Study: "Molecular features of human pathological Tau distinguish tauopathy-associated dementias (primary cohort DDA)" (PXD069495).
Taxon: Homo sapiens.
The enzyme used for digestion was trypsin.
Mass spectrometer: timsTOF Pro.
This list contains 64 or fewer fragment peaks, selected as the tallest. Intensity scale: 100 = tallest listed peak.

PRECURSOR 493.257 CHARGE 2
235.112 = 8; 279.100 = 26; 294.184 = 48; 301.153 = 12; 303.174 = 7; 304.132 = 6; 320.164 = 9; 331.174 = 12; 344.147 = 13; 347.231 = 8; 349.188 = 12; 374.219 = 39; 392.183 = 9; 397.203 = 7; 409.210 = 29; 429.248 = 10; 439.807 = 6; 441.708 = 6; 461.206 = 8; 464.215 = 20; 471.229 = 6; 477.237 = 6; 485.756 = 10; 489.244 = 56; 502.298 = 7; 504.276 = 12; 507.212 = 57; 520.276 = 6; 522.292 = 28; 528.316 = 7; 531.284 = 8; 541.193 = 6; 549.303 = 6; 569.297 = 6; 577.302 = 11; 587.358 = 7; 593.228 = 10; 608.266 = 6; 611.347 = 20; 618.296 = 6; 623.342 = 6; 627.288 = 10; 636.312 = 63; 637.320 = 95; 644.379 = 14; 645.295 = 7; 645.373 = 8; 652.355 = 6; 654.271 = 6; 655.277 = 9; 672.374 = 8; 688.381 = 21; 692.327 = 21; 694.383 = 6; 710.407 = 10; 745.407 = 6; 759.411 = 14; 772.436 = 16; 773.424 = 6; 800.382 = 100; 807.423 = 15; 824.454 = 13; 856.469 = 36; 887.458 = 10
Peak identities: 294.184 y2 +FK; 409.210 y3 +D; 522.292 y4 +L; 637.320 y5 +D; 800.382 y6 +Y; 349.188 b3 +GKY; 464.215 b4 +D; 577.302 b5 +L; 692.327 b6 +D; 392.183 y3-NH3; 331.174 b3-H2O; 549.303 a5; 344.147 internal-DLD; 507.212 internal-YDLD; 520.276 internal-KYDL
ID: GKYDLDFK, probability 0.99
Chemical formula: C46H68N10O14 | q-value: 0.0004 | Neutral mass: 984.499 Da